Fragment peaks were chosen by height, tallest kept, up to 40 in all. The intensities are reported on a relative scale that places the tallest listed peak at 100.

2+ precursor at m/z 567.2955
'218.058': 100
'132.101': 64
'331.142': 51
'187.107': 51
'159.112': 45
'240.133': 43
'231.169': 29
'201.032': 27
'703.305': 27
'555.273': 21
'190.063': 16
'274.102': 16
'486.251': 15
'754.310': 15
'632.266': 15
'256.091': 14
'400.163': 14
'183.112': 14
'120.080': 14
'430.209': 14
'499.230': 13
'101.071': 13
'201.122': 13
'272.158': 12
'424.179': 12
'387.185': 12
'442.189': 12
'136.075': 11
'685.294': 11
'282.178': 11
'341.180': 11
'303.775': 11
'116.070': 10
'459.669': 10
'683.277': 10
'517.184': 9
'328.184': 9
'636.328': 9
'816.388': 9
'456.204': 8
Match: GC[Carbamidomethyl]IVDSALSVL, 99%
Modifications: carbamidomethylation on C2 | Elemental formula: C48H84N12O17S | Protein match: 40S ribosomal protein S6 (LOC116294612, A0A6P8HP05) | Residues: 99-109 | Specificity: one end was not made by the enzyme | Residues whose order the peaks leave open: G1-C2, D5-S6
Peak annotations:
'218.058': 100 b2+
'132.101': 64 y1+
'331.142': 51 b3+
'187.107': 51 int SV
'159.112': 45 int SV-CO
'240.133': 43 unassigned
'231.169': 29 y2+
'201.032': 27 unassigned
'703.305': 27 b7+
'555.273': 21 unassigned
'190.063': 16 a2+
'274.102': 16 int DSA
'486.251': 15 unassigned
'754.310': 15 unassigned
'632.266': 15 b6+
'256.091': 14 int DSA-H2O
'400.163': 14 unassigned
'183.112': 14 int LS-H2O
'120.080': 14 unassigned
'430.209': 14 b4+
'499.230': 13 unassigned
'101.071': 13 unassigned
'201.122': 13 int LS
'272.158': 12 int SAL
'424.179': 12 unassigned
'387.185': 12 int DSAL
'442.189': 12 unassigned
'136.075': 11 unassigned
'685.294': 11 b7-H2O+
'282.178': 11 unassigned
'341.180': 11 unassigned
'303.775': 11 unassigned
'116.070': 10 unassigned
'459.669': 10 unassigned
'683.277': 10 unassigned
'517.184': 9 unassigned
'328.184': 9 int IVD
'636.328': 9 unassigned
'816.388': 9 b8+
'456.204': 8 unassigned

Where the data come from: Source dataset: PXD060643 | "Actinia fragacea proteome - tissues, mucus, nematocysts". The material is from Actinia fragacea. Conditions of this sample: extract: SDT buffer protein extract, trypsin digest. Cleavage enzyme: trypsin. Instrument: Q Exactive HF; fragmentation: HCD.